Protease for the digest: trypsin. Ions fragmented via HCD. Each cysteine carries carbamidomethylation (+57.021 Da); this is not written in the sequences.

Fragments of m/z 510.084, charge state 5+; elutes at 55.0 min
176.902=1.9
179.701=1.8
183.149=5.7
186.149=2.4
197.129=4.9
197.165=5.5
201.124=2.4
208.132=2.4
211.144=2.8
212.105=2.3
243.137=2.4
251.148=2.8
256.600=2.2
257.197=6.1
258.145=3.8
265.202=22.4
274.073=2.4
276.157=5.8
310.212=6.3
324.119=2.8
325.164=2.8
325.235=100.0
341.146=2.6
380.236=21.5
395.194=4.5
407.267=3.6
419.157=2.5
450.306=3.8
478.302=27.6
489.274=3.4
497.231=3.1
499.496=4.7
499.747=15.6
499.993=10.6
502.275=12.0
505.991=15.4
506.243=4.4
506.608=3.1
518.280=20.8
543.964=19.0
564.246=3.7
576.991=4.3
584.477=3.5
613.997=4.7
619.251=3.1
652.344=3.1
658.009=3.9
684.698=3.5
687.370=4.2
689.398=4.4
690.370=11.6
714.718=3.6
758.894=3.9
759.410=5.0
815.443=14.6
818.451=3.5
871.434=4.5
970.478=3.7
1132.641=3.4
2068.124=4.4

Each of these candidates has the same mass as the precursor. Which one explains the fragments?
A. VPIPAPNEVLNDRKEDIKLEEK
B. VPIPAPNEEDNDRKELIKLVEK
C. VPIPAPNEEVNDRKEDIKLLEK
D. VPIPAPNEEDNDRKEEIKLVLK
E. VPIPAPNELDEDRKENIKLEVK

A fits best. Matches (b and y ions) = 16 for A, 10 for B, 10 for C, 9 for D and 9 for E.

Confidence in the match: very strong, 99%
Peak assignments: 276.16 is y2 +EK; 518.28 is y4 +LE; 380.24 is y6++ +IK; 502.28 is y8++ +ED; 758.89 is y12++; 815.44 is y13++ +L; 543.96 is y13+++; 576.99 is y14+++ +V; 658.01 is y16+++ +NE; 690.37 is y17+++ +P; 197.13 is b2 +VP; 310.21 is b3 +I; 407.27 is b4 +P; 478.30 is b5 +A; 689.40 is b7 +PN; 818.45 is b8 +E; 258.15 is y2-H2O; 450.31 is a5; 341.15 is internal PNE